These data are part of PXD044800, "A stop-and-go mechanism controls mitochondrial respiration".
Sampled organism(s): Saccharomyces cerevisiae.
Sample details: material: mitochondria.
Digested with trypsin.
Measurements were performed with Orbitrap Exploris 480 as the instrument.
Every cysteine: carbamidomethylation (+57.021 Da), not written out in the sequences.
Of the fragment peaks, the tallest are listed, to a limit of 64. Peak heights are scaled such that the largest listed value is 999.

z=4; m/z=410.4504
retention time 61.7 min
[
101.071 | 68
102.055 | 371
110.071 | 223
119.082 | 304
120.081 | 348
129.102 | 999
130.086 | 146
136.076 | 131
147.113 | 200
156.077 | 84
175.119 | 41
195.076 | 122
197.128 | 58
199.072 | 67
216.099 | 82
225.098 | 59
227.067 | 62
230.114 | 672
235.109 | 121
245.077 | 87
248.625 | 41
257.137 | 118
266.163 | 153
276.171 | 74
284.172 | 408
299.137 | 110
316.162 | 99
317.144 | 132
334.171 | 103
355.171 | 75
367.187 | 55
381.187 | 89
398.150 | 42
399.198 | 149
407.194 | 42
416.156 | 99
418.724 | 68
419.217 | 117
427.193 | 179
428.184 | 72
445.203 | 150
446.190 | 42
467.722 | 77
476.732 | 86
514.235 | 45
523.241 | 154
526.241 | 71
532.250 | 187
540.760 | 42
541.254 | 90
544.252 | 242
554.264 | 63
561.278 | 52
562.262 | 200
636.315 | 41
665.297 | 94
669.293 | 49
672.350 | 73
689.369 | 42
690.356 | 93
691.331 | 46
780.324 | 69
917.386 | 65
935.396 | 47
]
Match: TQSQIEDFKYN(deam)HK
Confidence: 99%
PTMs: deamidation on N11
Molecular formula: C72H107N19O25
Precursor error: +2.4 ppm
Explained intensity: 73%
Bonds covered: 11 of 12
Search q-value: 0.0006
Organism: Saccharomyces cerevisiae
Neutral mass: 1637.772 Da
Fragment annotation:
ion	m/z
y1	147.113
y2	284.172
y3	399.198
y4	562.262
y5	690.356
y6++	419.217
y7++	476.732
y8++	541.254
b2	230.114
b3	317.144
b4	445.203
y1-H2O	129.102
y1-NH3	130.086
y2-H2O	266.163
y3-H2O	381.187
y4-H2O	544.252
y7-H2O++	467.722
y8-H2O++	532.250
b3-H2O	299.137
b4-H2O	427.193
b4-NH3	428.184
b11-H2O++	669.293
internal QS	216.099
internal ED-H2O	227.067
internal ED	245.077
internal FK	276.171
internal KYN(deam)	407.194
internal YN(deam)H	416.156
internal DFKY	554.264
imm. Q	101.071
imm. E	102.055
imm. H	110.071
imm. F	120.081
imm. Y	136.076